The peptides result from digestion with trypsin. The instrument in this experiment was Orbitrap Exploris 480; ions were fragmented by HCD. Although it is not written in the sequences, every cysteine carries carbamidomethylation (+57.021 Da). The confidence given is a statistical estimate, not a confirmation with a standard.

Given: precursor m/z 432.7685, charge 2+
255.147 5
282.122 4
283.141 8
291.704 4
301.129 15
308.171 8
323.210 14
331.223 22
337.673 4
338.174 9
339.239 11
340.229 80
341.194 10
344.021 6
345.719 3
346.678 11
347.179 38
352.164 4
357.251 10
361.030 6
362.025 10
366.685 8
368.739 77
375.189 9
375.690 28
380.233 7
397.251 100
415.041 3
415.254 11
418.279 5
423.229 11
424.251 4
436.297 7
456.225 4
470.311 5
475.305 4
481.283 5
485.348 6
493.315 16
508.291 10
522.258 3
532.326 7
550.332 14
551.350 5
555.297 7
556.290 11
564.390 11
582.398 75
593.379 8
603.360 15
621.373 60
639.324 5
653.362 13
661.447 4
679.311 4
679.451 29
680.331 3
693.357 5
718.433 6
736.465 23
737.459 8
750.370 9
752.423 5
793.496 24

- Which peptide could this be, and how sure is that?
  AGGPPKLPK
Probability correct: 0.99

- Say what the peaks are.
  255.147 a(4) | 283.141 b(4) | 291.704 y(5)^2 | 323.210 int(PPK) | 339.239 y(3)-H2O | 340.229 y(6)^2 | 357.251 y(3) | 368.739 y(7)^2 | 380.233 int(GPPK) | 397.251 y(8)^2 | 424.251 parent-NH3^2 | 485.348 y(4) | 508.291 b(6) | 582.398 y(5) | 593.379 a(7) | 603.360 b(7)-H2O | 621.373 b(7) | 679.451 y(6) | 718.433 b(8) | 736.465 y(7) | 793.496 y(8)